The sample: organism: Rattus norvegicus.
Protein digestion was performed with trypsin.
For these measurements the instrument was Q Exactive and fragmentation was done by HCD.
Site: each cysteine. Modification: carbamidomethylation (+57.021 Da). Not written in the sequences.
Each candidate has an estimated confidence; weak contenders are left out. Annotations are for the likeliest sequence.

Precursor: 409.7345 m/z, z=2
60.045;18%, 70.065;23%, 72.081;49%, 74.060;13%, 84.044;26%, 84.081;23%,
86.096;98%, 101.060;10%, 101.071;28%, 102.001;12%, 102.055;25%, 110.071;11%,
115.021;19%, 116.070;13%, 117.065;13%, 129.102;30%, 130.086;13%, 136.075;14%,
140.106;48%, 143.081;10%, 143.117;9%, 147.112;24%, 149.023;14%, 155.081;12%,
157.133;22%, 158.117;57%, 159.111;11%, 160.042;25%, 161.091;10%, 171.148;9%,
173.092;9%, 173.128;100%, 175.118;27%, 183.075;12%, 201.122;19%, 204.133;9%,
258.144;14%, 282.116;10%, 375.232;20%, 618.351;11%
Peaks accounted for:
m/z 147.112: y1 +K
m/z 618.351: y5
m/z 201.122: b2 +SI
m/z 129.102: y1-H2O
m/z 130.086: y1-NH3
m/z 258.144: y2-NH3
m/z 60.045: a1
m/z 173.128: a2
m/z 74.060: Imm-T
m/z 84.044: Imm-E-H2O
m/z 84.081: Imm-K-NH3
m/z 86.096: Imm-L/I
m/z 101.071: Imm-Q
m/z 102.055: Imm-E
Call: SIETIQK
ID confidence: moderate
Neutral mass: 817.454 Da